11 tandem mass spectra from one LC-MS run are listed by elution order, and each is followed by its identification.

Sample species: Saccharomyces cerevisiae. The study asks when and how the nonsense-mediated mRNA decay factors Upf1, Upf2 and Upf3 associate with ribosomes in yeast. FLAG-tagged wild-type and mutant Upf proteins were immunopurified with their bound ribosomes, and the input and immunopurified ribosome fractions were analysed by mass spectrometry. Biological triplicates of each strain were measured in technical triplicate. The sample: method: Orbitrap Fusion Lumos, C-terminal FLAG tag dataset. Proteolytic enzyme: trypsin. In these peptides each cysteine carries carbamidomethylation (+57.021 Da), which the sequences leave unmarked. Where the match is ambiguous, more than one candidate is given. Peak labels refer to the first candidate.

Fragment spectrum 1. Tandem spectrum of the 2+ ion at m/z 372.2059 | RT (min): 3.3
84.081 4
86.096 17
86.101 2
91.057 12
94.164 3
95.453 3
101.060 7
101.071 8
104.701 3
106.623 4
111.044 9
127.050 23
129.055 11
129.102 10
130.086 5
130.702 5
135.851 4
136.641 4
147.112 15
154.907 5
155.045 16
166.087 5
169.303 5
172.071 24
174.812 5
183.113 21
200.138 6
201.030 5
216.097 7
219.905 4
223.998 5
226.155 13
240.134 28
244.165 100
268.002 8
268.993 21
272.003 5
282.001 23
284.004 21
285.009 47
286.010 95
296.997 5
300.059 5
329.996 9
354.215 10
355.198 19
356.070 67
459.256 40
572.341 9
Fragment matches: immonium K-NH3 = 84.081 | immonium L/I = 86.096 | immonium Q = 101.071 | y1-H2O = 129.102 | y1-NH3 = 130.086 | y1 = 147.112 | b2-NH3 = 155.045 | b2 = 172.071 | y2-H2O = 226.155 | y2 = 244.165 | y3-H2O = 354.215 | y3-NH3 = 355.198 | y4 = 459.256 | y5 = 572.341
Proposed sequence: GNISQPK
Confidence: very high
Elemental formula: C31H54N10O11 | Organism: Saccharomyces cerevisiae

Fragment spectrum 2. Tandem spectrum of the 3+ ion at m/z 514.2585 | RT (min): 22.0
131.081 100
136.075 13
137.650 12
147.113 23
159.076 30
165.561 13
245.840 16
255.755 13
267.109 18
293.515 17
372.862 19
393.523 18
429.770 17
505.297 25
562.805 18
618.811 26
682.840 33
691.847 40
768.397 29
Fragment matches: a2 = 131.081 | y1 = 147.113 | b2 = 159.076 | int. HE = 267.109 | y8²⁺ = 505.297 | y9²⁺ = 562.805 | y10-NH3²⁺ = 618.811 | y11-H2O²⁺ = 682.840 | y11²⁺ = 691.847 | y6 = 768.397
Proposed sequence: SAEEDIKNLQHEK
Confidence: high
Elemental formula: C64H105N19O25 | Organism: Saccharomyces cerevisiae

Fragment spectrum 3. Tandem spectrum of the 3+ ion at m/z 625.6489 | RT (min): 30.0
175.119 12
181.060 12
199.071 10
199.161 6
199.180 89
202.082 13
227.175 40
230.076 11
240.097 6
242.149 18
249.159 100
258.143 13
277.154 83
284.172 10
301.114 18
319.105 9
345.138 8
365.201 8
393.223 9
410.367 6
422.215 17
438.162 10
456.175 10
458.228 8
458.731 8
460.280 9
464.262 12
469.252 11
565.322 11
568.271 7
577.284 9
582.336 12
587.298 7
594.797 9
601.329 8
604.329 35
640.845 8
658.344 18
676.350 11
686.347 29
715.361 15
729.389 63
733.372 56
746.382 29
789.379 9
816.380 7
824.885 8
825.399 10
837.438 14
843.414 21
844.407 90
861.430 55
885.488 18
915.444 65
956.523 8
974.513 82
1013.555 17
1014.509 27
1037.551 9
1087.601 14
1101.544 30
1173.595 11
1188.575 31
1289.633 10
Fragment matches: y1 = 175.119 | a2 = 199.180 | int. SN = 202.082 | b2 = 227.175 | int. SVA = 258.143 | y3 = 393.223 | y9²⁺ = 458.228 | y9²⁺+i = 458.731 | y4 = 464.262 | y12²⁺ = 594.797 | y5 = 601.329 | y6 = 658.344 | y7 = 729.389 | y16²⁺ = 789.379 | y17-NH3²⁺ = 816.380 | y17²⁺ = 824.885 | b9-H2O = 843.414 | y8 = 844.407 | b9 = 861.430 | y9 = 915.444 | y10 = 1014.509 | y11 = 1101.544 | y12 = 1188.575 | y13 = 1289.633
Proposed sequence: LLASSNTSSVADAGHAFAR
Confidence: very high
Elemental formula: C79H127N25O28 | Organism: Saccharomyces cerevisiae

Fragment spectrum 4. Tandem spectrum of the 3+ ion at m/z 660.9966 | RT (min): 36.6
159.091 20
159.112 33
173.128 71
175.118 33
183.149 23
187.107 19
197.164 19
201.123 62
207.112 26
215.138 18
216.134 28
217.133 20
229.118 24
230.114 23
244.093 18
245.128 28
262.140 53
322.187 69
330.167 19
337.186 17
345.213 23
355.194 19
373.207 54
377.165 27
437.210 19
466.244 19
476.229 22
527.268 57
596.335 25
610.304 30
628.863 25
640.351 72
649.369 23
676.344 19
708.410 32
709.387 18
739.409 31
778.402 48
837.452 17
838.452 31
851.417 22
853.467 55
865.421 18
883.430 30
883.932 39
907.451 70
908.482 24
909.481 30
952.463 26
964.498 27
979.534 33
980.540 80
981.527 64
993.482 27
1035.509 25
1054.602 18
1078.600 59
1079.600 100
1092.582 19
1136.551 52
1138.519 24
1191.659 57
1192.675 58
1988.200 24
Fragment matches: b2 = 216.134 | y2 = 262.140 | y6-NH3²⁺ = 330.167 | y3 = 377.165 | y4 = 476.229 | b9-H2O²⁺ = 527.268 | y6 = 676.344 | b15-H2O²⁺ = 851.417 | y15²⁺ = 883.430 | y15²⁺+i = 883.932 | b8-NH3 = 907.451 | y9-CH4SO = 993.482
Proposed sequence: SKPFIDHVM(ox)SFSIVDDK
Confidence: high
Elemental formula: C89H137N21O28S | Organism: Saccharomyces cerevisiae

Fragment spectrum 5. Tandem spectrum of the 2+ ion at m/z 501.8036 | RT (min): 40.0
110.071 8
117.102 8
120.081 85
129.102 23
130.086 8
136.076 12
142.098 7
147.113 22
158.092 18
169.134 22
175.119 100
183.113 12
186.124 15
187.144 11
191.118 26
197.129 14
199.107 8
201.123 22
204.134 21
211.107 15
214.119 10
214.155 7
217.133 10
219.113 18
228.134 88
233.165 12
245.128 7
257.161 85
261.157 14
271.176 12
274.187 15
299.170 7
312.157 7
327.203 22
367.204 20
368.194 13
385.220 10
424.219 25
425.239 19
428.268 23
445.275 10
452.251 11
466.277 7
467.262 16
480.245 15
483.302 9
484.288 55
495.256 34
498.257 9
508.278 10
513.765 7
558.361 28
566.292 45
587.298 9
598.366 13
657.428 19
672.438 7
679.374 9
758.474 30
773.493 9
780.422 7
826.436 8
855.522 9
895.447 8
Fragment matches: immonium F = 120.081 | y1-H2O = 129.102 | y1-NH3 = 130.086 | y1 = 147.113 | a2 = 217.133 | b2 = 245.128 | y2 = 261.157 | int. ALN = 299.170 | y8²⁺ = 428.268 | y4 = 445.275 | y5 = 558.361 | y6 = 657.428 | y7 = 758.474 | y8 = 855.522
Proposed sequence: FPTVLALNK
Confidence: very high
Elemental formula: C48H79N11O12 | Organism: Saccharomyces cerevisiae

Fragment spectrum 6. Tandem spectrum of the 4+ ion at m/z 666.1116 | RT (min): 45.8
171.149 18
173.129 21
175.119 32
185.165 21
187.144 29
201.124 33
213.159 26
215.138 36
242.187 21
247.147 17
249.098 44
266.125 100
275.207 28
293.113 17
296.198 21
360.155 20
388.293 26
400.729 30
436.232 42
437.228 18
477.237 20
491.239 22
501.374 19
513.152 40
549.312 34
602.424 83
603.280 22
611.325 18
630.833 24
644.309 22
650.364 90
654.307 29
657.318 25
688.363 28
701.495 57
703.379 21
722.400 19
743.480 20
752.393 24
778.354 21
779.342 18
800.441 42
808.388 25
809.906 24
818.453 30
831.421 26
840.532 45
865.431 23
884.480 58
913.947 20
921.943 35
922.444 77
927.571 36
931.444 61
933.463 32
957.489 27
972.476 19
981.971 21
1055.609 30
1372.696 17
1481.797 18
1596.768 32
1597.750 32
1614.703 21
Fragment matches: b2-NH3 = 249.098 | b2 = 266.125 | y2 = 275.207 | y3 = 388.293 | b4 = 491.239 | y4 = 501.374 | y5 = 602.424 | b11²⁺ = 630.833 | b5 = 654.307 | y6 = 701.495 | b16-H2O²⁺ = 922.444 | b16²⁺ = 931.444 | b17-NH3²⁺ = 972.476
Proposed sequence: HQPQYVGLSHILEDEDVVTILKK
Confidence: high
Elemental formula: C120H193N31O37 | Organism: Saccharomyces cerevisiae

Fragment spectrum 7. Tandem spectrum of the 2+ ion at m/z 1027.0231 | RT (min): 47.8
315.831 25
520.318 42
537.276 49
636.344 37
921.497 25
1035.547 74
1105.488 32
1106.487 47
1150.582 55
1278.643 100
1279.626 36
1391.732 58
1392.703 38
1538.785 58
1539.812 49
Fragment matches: y4 = 537.276 | y5 = 636.344 | y8 = 921.497 | y9 = 1035.547 | y10 = 1150.582 | y11 = 1278.643 | y12 = 1391.732 | y13 = 1538.785
Proposed sequence: GLDTQFLQDNTALVQAYR
Confidence: high
Elemental formula: C90H141N25O30 | Organism: Saccharomyces cerevisiae

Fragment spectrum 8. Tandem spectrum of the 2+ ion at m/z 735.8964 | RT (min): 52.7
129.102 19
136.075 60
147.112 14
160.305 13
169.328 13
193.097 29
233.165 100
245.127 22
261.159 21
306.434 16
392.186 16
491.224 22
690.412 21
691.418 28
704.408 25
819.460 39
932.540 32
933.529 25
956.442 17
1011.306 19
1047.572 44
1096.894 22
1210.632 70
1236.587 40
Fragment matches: immonium Y = 136.075 | a2 = 233.165 | y2-NH3 = 245.127 | b2 = 261.159 | y6 = 690.412 | y7 = 819.460 | y8 = 932.540 | y9 = 1047.572 | y10 = 1210.632
Proposed sequence: FLYDLETTLLSR
Confidence: high
Elemental formula: C68H107N15O21 | Organism: Saccharomyces cerevisiae

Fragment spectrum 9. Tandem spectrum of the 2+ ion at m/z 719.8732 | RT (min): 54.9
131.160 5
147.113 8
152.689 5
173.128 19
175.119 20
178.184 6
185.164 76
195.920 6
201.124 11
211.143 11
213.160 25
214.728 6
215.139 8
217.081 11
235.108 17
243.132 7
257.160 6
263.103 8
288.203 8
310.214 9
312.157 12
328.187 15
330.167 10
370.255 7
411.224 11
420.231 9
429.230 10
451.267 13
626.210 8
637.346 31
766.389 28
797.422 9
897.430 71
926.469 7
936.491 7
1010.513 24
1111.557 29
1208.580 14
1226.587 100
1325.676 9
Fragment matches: y1 = 175.119 | a2 = 185.164 | b2 = 213.160 | int. TL = 215.139 | int. DT = 217.081 | y2 = 288.203 | int. DTL-H2O = 312.157 | b3 = 328.187 | int. DTL = 330.167 | b4-H2O = 411.224 | b4 = 429.230 | y3 = 451.267 | y4 = 637.346 | y5 = 766.389 | y6 = 897.430 | y7 = 1010.513 | y8 = 1111.557 | y9-H2O = 1208.580 | y9 = 1226.587
Proposed sequence: LVDTLMEWYLR
Confidence: very high
Elemental formula: C67H103N15O18S | Organism: Saccharomyces cerevisiae

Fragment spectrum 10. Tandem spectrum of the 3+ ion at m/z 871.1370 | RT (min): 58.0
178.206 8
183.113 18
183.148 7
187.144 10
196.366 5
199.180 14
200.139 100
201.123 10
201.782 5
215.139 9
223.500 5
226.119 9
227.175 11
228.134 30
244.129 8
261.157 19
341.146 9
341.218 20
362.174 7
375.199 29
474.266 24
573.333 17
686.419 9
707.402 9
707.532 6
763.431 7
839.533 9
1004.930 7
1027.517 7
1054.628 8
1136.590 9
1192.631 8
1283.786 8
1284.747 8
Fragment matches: int. LL-CO = 199.180 | a2 = 200.139 | int. LL = 227.175 | b2 = 228.134 | y2-NH3 = 244.129 | y2 = 261.157 | b3 = 341.218 | y3 = 375.199 | y4 = 474.266 | y5 = 573.333 | y6 = 686.419 | y20²⁺ = 1192.631
Proposed sequence: NLLEDDEEELKKDLQLIVVNNK
Confidence: high
Elemental formula: C113H191N29O41 | Organism: Saccharomyces cerevisiae

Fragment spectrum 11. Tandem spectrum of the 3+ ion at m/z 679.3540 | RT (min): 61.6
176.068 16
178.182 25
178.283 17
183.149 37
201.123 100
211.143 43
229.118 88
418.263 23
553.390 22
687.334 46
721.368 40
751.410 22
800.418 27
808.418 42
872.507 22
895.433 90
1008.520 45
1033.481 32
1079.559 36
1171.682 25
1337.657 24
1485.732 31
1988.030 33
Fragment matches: int. IP-CO = 183.149 | a2 = 201.123 | int. IP = 211.143 | b2 = 229.118 | y4 = 418.263 | int. PIFEEA = 687.334 | y7 = 721.368 | y8 = 808.418 | y9 = 895.433 | y10 = 1008.520 | y11 = 1079.559 | y13 = 1337.657 | b14-H2O = 1485.732
Proposed sequence: DLIPIFEEALSSSTDSALK
Confidence: high
Elemental formula: C90H146N20O33 | Organism: Saccharomyces cerevisiae